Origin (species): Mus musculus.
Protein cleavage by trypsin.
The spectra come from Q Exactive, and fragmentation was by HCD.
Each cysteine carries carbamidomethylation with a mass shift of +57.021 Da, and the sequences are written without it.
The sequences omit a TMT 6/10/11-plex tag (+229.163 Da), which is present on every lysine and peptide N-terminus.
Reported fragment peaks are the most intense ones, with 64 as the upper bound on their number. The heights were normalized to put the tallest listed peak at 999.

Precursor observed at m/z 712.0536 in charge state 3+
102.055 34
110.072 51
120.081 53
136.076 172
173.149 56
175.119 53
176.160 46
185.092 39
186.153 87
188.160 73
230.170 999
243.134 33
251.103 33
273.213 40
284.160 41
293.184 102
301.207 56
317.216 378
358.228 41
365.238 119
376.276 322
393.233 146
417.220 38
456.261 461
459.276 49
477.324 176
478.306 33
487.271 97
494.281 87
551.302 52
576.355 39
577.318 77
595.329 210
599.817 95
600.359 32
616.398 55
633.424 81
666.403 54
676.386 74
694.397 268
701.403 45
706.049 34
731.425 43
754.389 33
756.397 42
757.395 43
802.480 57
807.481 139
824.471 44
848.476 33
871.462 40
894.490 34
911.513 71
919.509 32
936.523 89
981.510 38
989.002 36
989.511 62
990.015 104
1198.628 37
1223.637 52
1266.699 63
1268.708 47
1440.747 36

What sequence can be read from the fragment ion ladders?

Precursor: m/z 712.0536; charge: 3+; neutral mass: 2133.139 Da.

Starting from water plus a proton (19.018), the y series reads from the C-terminus:
y1 376.276: +357.258 = K(+229.16)
y2 477.324: +101.048 = T
y3 633.424: +156.100 = R
y5 911.513: +278.089 = possibly D + Y, or F + M, or M + M(+15.99)
y? 1198.628: +287.115 = possibly T + W
y? 1440.747: +242.119 = possibly E + L/I, or N + Q
The gap from the last y ion to the whole peptide (MH+) is 693.40, which corresponds to a stretch that the mass alone does not identify

Reading the b ions from the N-terminus, with a proton (1.007) as the start:
b1 393.233: +392.226 = Y with the terminal +229.16
b2 494.281: +101.048 = T
b3 595.329: +101.048 = T
b4 694.397: +99.068 = V
b5 807.481: +113.084 = L/I
b6 936.523: +129.042 = E
b? 1223.637: +287.114 = possibly T + W

That gives YTTVLE<287.114><278.089>RTK; these steps do not settle the rest. L stands for leucine or isoleucine, which have the same mass.

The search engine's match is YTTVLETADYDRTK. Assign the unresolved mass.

287.114 Da is TAD, whose residues add up to 287.112.
278.089 Da is YD, whose residues add up to 278.090.
Calculated mass 2133.136 Da; observed 2133.139 Da.

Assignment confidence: secure
Interpreted peaks:
102.055,imm(E)
136.076,imm(Y)
230.170,cleaved tag
243.134,int LE
317.216,y3(2+)
365.238,a1
376.276,y1
393.233,b1
456.261,y5(2+)
477.324,y2
494.281,b2
577.318,b3-H2O
595.329,b3
599.817,y8(2+)
616.398,y3-NH3
633.424,y3
666.403,a4
676.386,b4-H2O
694.397,b4
706.049,prec-H2O(3+)
731.425,y4-NH3
807.481,b5
871.462,y13(2+)
894.490,y5-NH3
911.513,y5
936.523,b6
1198.628,y8
1223.637,b9
1440.747,y10